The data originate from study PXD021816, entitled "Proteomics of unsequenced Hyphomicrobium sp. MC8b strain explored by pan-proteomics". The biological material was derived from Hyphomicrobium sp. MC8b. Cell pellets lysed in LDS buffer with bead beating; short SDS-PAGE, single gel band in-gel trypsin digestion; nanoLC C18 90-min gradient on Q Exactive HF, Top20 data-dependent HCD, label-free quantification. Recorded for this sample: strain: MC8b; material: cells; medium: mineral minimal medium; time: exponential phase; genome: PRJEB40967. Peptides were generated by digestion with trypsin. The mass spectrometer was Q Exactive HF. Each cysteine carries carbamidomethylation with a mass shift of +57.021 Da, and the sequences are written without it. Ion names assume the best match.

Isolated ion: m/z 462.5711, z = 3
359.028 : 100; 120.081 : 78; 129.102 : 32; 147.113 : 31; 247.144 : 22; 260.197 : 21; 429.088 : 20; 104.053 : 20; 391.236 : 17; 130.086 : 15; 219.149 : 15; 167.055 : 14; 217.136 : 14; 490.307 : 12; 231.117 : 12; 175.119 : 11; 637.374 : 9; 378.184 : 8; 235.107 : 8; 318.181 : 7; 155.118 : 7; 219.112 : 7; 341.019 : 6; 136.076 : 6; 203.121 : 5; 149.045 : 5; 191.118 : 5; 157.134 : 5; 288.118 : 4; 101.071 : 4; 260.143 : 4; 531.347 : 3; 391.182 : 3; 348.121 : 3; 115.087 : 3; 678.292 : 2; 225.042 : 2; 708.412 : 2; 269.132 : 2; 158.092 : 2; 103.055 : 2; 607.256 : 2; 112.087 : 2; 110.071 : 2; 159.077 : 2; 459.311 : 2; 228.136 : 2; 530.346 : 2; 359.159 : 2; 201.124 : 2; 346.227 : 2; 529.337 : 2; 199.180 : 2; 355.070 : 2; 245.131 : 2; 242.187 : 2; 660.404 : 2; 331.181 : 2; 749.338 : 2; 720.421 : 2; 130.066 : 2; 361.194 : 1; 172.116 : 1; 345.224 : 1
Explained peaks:
  147.113 y1
  260.197 y2
  391.236 y3
  490.307 y4
  637.374 y5
  708.412 y6
  260.143 b2
  391.182 b3
  607.256 b5
  678.292 b6
  749.338 b7
  129.102 y1-H2O
  130.086 y1-NH3
  242.187 y2-H2O
  288.118 int(TDA)
  318.181 int(AFV)
  348.121 int(MTD)
  359.159 int(TDAA)
  378.184 int(FVM)
  104.053 immonium M
  120.081 immonium F
Rank 1: MKMTDAAFVMIK [0.99]
Modifications: none
Calculated mass: 1384.6917 Da
Explained intensity: 47%
Bonds covered: 9 of 11
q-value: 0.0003
Protein: Transcription termination/antitermination protein NusG (nusG, A0A1I7NDA0)
Residues: 82-93
Precursor neutral mass: 1384.691 Da
Order taken from the database: M1-K2, T4-D5